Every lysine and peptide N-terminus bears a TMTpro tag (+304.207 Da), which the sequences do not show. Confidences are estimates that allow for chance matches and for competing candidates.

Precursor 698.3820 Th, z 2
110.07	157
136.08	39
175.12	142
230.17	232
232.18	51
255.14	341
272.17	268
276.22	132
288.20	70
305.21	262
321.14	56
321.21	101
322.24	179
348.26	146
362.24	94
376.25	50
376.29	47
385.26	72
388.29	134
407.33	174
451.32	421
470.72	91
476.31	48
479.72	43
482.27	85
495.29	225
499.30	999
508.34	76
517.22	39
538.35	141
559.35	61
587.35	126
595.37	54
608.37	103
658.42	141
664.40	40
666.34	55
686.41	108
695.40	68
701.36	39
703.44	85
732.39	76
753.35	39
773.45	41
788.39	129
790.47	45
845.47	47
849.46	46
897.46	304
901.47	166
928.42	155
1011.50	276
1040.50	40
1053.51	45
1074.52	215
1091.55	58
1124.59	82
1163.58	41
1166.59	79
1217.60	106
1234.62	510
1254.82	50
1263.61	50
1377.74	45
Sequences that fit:
1) W(+3.99)LSSDNIPR 90%
Modifications: oxidation to kynurenine on W1 | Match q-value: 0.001 | Observed mass: 1394.749 Da
Identified fragments:
y1+ 175.12
y2+ 272.17
y3+ 385.26
y4+ 499.30
y6+ 701.36
y7+ 788.39
y8+ 901.47
b1+ 495.29
b2+ 608.37
b3+ 695.40
b5+ 897.46
b6+ 1011.50
b7+ 1124.59
y2-NH3+ 255.14
y4-NH3+ 482.27
intact tag 305.21

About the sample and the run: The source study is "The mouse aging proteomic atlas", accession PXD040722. The sample derives from Mus musculus. Tissue pulverised in liquid nitrogen; whole-tissue lysate in Laemmli buffer or low-soluble fraction after SDS/water washes; S-Trap trypsin digestion, TMT16plex labelling, high-pH RP fractionation; nano-LC C18 on Orbitrap Fusion Lumos, positive DDA. Conditions of this sample: strain: C57BL/6J; genotype: wild type; mixed in run: ages 6, 15, 24 and 30 months. Proteolysis: trypsin. Measurements were performed with Orbitrap Fusion Lumos as the instrument.